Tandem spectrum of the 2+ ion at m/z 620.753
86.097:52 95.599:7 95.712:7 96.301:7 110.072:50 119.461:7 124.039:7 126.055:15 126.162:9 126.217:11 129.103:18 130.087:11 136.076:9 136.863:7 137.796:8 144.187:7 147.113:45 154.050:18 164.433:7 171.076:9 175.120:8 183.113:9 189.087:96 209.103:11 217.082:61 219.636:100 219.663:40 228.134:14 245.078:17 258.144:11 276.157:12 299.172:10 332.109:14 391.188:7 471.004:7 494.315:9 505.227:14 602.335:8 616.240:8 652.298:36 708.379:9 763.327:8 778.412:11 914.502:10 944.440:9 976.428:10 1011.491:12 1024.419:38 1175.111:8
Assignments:
- 147.11: y1 +K
- 276.16: y2 +E
- 391.19: y3 +D
- 505.23: y4 +N
- 652.30: y5 +F
- 1024.42: y8 +DEQ
- 217.08: b2 +SE
- 332.11: b3 +D
- 129.10: y1-H2O
- 130.09: y1-NH3
- 258.14: y2-H2O
- 763.33: y6-NH3
- 189.09: a2
Hits:
- SEDEQFNDEK, confident, 99%
Modified residues: none | From protein: Protein Mo25 (Mo25, P91891) | Residues: 314-323 | Protein's organism: Drosophila melanogaster | Residues whose order the peaks leave open: S1-E2, E4-Q5

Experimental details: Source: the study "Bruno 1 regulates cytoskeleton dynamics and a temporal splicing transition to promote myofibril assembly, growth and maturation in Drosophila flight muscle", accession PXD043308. Sample source (organism): Drosophila melanogaster. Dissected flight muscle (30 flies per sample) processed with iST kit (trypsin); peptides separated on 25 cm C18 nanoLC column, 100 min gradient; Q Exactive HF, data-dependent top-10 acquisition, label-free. Conditions of this sample: material: flight muscle. Digested with trypsin. For these measurements the instrument was Q Exactive HF and fragmentation was done by HCD.